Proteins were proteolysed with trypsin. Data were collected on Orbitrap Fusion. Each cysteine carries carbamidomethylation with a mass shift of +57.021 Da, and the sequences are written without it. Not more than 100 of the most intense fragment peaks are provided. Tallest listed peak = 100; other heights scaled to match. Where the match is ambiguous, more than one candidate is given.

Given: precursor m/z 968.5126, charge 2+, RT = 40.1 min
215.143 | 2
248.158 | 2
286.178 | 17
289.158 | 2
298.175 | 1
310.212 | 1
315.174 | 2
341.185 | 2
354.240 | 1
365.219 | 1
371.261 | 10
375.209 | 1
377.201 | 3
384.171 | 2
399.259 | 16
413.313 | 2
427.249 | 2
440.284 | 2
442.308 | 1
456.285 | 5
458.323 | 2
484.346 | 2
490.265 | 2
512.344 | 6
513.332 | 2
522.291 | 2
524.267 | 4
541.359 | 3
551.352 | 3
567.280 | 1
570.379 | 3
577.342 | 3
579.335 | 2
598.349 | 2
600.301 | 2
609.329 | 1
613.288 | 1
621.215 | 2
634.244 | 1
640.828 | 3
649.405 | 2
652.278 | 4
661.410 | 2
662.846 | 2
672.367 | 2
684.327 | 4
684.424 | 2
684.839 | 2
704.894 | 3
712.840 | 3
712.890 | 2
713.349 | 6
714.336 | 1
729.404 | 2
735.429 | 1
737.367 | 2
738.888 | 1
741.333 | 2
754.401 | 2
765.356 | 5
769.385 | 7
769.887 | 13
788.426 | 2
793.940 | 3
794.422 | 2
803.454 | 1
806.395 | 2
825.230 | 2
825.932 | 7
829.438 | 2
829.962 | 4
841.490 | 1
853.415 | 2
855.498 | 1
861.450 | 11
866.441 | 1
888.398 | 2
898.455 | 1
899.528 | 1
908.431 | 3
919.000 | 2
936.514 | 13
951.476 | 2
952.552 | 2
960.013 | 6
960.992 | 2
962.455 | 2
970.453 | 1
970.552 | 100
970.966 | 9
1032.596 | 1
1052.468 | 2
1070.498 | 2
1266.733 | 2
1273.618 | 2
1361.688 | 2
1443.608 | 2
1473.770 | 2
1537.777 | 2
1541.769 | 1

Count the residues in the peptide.
Peptide length = 17 residues.

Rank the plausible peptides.
TLAIIGPSLYHVM(+15.99)FETK
Confidence: 0.99

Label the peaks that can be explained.
  215.143 b2
  248.158 y2
  286.178 b3
  298.175 internal-PSL
  371.261 a4
  377.201 y3
  384.171 internal-HVM(+15.99)
  399.259 b4
  484.346 a5
  512.344 b5
  524.267 y4
  551.352 b6-18
  684.327 y11^2
  712.840 y12^2
  735.429 b8-18
  769.385 y13^2
  769.887 y13^2+i
  825.932 y14^2
  861.450 y15^2
  936.514 precursor-64^2
  960.013 precursor-17^2
  1052.468 y8-18
  1070.498 y8
  1473.770 y13-64
  1537.777 y13